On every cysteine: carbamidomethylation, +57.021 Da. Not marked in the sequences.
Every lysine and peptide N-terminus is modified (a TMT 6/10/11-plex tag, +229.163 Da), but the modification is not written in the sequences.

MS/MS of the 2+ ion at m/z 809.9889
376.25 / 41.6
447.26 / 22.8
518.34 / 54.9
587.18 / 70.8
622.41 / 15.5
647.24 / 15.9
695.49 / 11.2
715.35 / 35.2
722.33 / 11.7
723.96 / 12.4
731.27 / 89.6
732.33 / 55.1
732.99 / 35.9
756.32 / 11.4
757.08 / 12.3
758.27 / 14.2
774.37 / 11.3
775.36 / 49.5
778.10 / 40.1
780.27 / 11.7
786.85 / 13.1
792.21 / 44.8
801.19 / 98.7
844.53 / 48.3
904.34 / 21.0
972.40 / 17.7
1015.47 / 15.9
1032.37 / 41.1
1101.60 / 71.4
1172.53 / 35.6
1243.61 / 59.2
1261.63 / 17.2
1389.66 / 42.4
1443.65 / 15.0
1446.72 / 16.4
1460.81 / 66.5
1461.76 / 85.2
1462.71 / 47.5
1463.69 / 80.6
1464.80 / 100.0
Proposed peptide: KQEQEAAK, probability 99%
Explained intensity: 47% | Cleavages seen: 7 of 7 | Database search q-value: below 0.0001 | Organism: Mus musculus
Peaks accounted for:
376.25 / 41.6 = y(1)+
447.26 / 22.8 = y(2)+
518.34 / 54.9 = y(3)+
587.18 / 70.8 = b(1)+
622.41 / 15.5 = b(7)++
647.24 / 15.9 = y(4)+
695.49 / 11.2 = ?
715.35 / 35.2 = b(2)+
722.33 / 11.7 = ?
723.96 / 12.4 = ?
731.27 / 89.6 = ?
732.33 / 55.1 = ?
732.99 / 35.9 = ?
756.32 / 11.4 = ?
757.08 / 12.3 = ?
758.27 / 14.2 = y(5)-NH3+
774.37 / 11.3 = ?
775.36 / 49.5 = y(5)+
778.10 / 40.1 = ?
780.27 / 11.7 = ?
786.85 / 13.1 = ?
792.21 / 44.8 = ?
801.19 / 98.7 = p-H2O++
844.53 / 48.3 = b(3)+
904.34 / 21.0 = y(6)+
972.40 / 17.7 = b(4)+
1015.47 / 15.9 = y(7)-NH3+
1032.37 / 41.1 = y(7)+
1101.60 / 71.4 = b(5)+
1172.53 / 35.6 = b(6)+
1243.61 / 59.2 = b(7)+
1261.63 / 17.2 = ?
1389.66 / 42.4 = ?
1443.65 / 15.0 = ?
1446.72 / 16.4 = ?
1460.81 / 66.5 = ?
1461.76 / 85.2 = ?
1462.71 / 47.5 = ?
1463.69 / 80.6 = ?
1464.80 / 100.0 = ?

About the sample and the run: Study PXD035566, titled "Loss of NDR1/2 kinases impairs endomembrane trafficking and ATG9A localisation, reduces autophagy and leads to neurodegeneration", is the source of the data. Sample organism: Mus musculus. Conditions of this sample: strain: C57BL/6J background; material: hippocampus; time: postnatal day 20; extract: total proteome (phospho-enrichment flow-through), high-pH reversed-phase fraction; tmt mix: 5 control and 5 Ndr1/2 double knockout hippocampi; fraction: high-pH fraction 4. The enzyme used for digestion was trypsin. Fragmentation was carried out by CID, with Orbitrap Eclipse as the instrument. The fragment scans are low resolution (about ±0.5 m/z).